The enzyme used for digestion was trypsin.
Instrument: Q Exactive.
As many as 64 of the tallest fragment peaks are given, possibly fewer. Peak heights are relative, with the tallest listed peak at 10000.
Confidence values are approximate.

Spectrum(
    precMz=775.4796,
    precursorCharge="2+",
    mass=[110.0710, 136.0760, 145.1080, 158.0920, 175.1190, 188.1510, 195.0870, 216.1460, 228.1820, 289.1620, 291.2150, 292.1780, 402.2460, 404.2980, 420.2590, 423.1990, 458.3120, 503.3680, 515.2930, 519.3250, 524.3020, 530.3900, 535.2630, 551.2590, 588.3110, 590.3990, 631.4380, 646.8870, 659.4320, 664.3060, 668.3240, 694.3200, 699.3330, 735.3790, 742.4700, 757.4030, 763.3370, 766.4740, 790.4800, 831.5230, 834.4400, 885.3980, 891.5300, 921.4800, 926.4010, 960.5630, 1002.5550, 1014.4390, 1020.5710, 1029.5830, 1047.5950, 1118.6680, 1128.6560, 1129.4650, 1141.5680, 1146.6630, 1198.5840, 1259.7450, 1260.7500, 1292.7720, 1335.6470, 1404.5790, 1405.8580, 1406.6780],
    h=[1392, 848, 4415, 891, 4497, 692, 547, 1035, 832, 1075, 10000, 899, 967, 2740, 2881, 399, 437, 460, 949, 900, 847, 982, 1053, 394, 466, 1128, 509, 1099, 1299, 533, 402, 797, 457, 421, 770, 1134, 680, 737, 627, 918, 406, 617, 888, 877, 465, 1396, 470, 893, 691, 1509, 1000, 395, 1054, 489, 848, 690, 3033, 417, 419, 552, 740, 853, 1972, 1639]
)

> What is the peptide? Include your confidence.
(+144.10)-LK(+144.10)ETAESVLK(+144.10)
Assignment confidence: 99%
Runners-up: none

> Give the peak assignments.
145.11 is tag ion, 291.22 is y1, 402.25 is K(+144.10)E internal, 404.30 is y2, 503.37 is y3, 515.29 is b7-H2O²⁺, 524.30 is b7²⁺, 530.39 is b2, 590.40 is y4, 631.44 is a3, 646.89 is y9²⁺, 659.43 is b3, 742.47 is b4-H2O, 766.47 is prec-H2O²⁺, 790.48 is y6, 831.52 is b5, 891.53 is y7, 960.56 is b6, 1002.56 is y8-H2O, 1020.57 is y8, 1029.58 is b7-H2O, 1047.60 is b7, 1118.67 is a8, 1128.66 is b8-H2O, 1146.66 is b8, 1259.75 is b9, 1260.75 is b9 13C, 1292.77 is y9

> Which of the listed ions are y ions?
y1, y2, y3, y4, y6, y7, y8 and y9.

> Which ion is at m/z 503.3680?
The ion observed at m/z 503.3680 is y3. It represents the last 3 residues (VLK), charge 1+.

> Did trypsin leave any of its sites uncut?
n = 1; after K2.

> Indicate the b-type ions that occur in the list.
b2, b3, b5, b6, b7, b8 and b9.